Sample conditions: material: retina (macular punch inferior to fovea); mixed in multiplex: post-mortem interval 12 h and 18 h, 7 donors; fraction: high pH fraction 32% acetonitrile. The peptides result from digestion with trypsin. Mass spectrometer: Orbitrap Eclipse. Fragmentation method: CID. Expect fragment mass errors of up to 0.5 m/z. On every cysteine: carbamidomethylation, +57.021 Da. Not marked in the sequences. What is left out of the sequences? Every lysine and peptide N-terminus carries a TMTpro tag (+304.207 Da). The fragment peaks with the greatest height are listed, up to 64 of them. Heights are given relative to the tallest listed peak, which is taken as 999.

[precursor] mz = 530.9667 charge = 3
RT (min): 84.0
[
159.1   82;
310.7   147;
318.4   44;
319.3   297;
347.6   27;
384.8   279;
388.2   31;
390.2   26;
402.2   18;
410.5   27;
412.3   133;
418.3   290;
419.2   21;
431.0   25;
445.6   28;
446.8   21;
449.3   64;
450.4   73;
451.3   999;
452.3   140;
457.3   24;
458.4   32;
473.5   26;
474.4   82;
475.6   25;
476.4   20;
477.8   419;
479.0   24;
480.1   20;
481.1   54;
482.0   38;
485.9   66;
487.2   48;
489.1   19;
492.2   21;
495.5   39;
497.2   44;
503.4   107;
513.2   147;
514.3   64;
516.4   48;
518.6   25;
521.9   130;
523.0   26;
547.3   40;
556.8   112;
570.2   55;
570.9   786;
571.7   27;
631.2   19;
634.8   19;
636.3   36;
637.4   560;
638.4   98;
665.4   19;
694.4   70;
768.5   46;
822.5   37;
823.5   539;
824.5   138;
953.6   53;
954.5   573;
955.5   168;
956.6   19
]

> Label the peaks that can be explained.
imm(W) at 159.1, y(2)++ at 319.3, y(3)++ at 384.8, b(4)++ at 412.3, y(4)++ at 449.3, y(1) at 451.3, y(1) M+1 at 452.3, b(5)++ at 477.8, b(2) at 547.3, b(6)++ at 570.9, y(2) at 637.4, y(2) M+1 at 638.4, b(3) at 694.4, y(3) at 768.5, b(4) at 823.5, b(4) M+1 at 824.5, b(5) at 954.5, b(5) M+1 at 955.5

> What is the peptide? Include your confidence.
ELFEMWK
Confidence in the match: 0.98
Close rivals: nothing close